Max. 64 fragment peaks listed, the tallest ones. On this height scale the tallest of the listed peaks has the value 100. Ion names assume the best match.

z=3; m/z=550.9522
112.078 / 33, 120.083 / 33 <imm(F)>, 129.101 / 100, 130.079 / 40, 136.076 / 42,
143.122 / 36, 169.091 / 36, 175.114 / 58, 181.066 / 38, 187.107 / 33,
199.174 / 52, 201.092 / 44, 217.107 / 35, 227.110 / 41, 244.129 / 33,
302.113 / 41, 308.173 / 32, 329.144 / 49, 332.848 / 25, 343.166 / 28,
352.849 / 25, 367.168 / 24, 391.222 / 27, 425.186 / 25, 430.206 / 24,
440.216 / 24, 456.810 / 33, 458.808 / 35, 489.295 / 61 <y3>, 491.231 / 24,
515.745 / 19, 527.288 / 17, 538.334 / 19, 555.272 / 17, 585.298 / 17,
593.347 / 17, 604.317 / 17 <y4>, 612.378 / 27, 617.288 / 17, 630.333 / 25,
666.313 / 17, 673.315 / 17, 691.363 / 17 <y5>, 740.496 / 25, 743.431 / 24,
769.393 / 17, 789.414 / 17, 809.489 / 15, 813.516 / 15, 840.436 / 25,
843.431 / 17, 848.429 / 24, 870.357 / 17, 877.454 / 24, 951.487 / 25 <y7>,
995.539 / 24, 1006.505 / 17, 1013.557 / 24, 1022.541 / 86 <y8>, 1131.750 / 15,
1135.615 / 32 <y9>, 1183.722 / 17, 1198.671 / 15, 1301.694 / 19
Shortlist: {"TDGELIALFSDKWR": "very likely, 90%"}
Elemental formula: C75H115N19O23; Precursor mass error: -4.0 ppm; Explained intensity: 15%; Cleavages seen: 6 of 13; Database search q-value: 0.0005; From protein: Peptide chain release factor 3 (prfC, Q8NRW2); Residues: 517-530; Protein's organism: Corynebacterium glutamicum; Measured neutral mass: 1649.835 Da

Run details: Biological source: Corynebacterium glutamicum ATCC 13032. Experimental condition: strain: ATCC 13032; genotype: wild type; material: cells; medium: glucose minimal medium; time: late exponential phase; treatment: regular iron; dose: 36 µM iron. Digestion of the proteins employed trypsin. MS/MS acquired on TripleTOF 6600.